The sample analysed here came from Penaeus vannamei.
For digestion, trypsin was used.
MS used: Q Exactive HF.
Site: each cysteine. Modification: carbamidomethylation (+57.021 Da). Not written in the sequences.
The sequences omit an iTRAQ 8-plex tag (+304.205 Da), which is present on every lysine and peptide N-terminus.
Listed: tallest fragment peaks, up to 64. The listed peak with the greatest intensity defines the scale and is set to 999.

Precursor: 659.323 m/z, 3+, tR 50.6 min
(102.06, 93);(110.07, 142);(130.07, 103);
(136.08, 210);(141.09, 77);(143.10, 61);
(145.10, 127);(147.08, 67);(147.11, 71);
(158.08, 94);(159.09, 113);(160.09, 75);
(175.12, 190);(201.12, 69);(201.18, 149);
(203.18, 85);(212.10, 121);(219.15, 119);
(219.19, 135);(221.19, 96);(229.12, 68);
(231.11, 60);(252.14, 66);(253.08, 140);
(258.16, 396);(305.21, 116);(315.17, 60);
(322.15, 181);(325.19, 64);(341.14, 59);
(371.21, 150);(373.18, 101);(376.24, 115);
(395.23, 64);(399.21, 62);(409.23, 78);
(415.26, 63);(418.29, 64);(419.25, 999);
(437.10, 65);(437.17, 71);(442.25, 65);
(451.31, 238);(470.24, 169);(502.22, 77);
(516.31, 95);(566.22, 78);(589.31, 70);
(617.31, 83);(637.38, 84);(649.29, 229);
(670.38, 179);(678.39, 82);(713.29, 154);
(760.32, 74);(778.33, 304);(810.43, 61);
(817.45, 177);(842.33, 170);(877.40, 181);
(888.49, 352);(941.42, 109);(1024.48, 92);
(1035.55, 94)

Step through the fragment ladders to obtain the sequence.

The neutral mass is 1974.947 Da for the 3+ precursor at m/z 659.323.

We read the y series from the C-terminus, starting from water plus a proton (19.018):
y1 175.12: +156.10 = R
y2 322.15: +147.03 = M(+15.99)
y3 437.17: +115.02 = D
y4 566.22: +129.05 = E
y5 713.29: +147.07 = F
y6 842.33: +129.04 = E
y7 941.42: +99.09 = V
Gap from the last y ion to MH+: 1034.53 = a stretch of undetermined residues

b series, N-terminal residue first, counted from a proton (1.007):
b1 419.25: +418.24 = N with the terminal +304.21
b2 516.31: +97.06 = P
b4 670.38: +154.07 = maybe G + P; order not shown
b5 817.45: +147.07 = F
b6 888.49: +71.04 = A
b7 1035.55: +147.06 = F

Sequence with mass gaps: NP[gap 154.07]FAFVEFEDM(ox)R.

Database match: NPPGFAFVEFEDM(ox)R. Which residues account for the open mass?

154.07: PG, 154.074 by calculation
The whole peptide comes to 1974.945 Da, against 1974.947 measured.

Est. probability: 0.99
Ions assigned: E immonium 102.06, y1 175.12, int PPG 252.14, y2-CH4SO 258.16, intact tag 305.21, y2 322.15, y3-CH4SO 373.18, b1 419.25, y3 437.17, int PPGFA 470.24, y4-CH4SO 502.22, b2 516.31, y4 566.22, int PPGFAF 617.31, y5-CH4SO 649.29, b4 670.38, y5 713.29, y6-CH4SO 778.33, b5 817.45, y6 842.33, y7-CH4SO 877.40, b6 888.49, y7 941.42, y8-CH4SO 1024.48, b7 1035.55